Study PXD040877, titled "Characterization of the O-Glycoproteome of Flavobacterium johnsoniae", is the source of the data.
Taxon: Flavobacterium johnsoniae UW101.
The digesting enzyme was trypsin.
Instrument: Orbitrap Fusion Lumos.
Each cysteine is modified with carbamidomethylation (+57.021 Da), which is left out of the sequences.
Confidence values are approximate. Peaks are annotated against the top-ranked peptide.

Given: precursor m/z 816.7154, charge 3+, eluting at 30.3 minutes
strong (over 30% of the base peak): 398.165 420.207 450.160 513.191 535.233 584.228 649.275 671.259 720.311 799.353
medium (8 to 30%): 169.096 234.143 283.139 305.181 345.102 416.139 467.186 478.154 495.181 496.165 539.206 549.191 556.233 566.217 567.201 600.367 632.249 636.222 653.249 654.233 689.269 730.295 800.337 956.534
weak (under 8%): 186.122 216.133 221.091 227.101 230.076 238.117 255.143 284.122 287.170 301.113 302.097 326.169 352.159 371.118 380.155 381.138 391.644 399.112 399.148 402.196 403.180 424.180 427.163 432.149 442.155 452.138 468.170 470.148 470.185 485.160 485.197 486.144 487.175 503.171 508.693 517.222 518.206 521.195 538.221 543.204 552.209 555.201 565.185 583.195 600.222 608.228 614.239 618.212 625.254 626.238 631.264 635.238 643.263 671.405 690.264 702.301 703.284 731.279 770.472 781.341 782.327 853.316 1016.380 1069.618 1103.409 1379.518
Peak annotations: 600.367 -> y5; 671.405 -> y6 +A; 770.472 -> y7 +V; 956.534 -> y9 +GE; 1069.618 -> y10 +I; 391.644 -> b7^2; 853.316 -> b8 +A; 427.163 -> b8^2; 1016.380 -> b9 +Y; 508.693 -> b9^2; 1103.409 -> b10 +S; 552.209 -> b10^2; 1379.518 -> b12 +FE; 690.264 -> b12^2; 543.204 -> b10-18^2
Rank 1: N(deam)GYHGDHAYSFEIGEVAPEVKK
Match confidence: 0.75
Other possibilities: anything else (confidence 0.25)
Measured neutral mass: 2447.124 Da